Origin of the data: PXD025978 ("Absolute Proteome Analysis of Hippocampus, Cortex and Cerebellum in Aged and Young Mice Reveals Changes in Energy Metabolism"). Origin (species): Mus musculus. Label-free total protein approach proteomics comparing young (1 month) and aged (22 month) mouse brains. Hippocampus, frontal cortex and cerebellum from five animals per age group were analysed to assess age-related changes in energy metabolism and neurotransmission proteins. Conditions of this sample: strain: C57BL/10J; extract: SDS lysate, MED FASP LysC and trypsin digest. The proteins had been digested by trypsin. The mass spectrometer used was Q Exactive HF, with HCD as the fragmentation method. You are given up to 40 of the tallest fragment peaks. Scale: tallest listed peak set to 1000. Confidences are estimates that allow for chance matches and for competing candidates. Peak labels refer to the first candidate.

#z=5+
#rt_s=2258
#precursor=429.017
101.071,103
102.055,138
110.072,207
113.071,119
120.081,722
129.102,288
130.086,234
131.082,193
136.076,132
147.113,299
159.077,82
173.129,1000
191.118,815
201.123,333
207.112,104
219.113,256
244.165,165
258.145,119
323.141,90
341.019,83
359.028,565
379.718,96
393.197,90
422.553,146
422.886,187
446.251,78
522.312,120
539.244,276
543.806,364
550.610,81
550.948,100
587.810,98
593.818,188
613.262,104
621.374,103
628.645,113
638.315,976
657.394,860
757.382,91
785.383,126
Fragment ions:
mz,ion
102.06,imm(E)
110.07,imm(H)
120.08,imm(F)
129.10,y1-H2O
130.09,y1-NH3
131.08,a2
147.11,y1
159.08,b2
258.15,b3
543.81,y9 2+
550.61,y14 3+
550.95,y14 3+ M+1
628.65,y16 3+
Top candidate: GTVSFHSHSDHRFLGTVEK
Est. probability: 90%
Modifications: none
Cleavages seen: 5 of 18
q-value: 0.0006
Residues whose order the peaks leave open: G1-T2, S4-F5, H6-D10, H11-E18